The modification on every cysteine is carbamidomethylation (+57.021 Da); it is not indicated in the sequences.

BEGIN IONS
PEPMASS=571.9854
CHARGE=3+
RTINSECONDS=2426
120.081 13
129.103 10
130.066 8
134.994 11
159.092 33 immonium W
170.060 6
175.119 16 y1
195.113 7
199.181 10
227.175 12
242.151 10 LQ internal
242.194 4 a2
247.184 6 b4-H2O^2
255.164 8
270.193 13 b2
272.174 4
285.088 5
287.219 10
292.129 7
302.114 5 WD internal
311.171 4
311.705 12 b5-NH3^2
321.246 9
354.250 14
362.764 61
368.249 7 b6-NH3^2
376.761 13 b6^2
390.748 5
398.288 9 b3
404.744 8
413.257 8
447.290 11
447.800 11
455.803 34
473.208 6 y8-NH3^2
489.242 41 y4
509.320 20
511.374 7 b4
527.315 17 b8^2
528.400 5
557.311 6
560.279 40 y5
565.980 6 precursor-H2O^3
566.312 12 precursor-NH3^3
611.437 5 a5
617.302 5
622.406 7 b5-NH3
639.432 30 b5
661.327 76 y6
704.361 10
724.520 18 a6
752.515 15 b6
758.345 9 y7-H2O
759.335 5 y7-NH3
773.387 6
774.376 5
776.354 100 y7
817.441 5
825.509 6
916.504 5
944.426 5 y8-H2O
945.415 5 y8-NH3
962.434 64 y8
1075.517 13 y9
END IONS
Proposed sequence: RIKLQIWDTAGQER
Probability correct: 90%
Neutral mass: 1712.934 Da

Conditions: The analysed material came from Homo sapiens. Proteins were subjected to digestion with trypsin. Acquired with HCD fragmentation.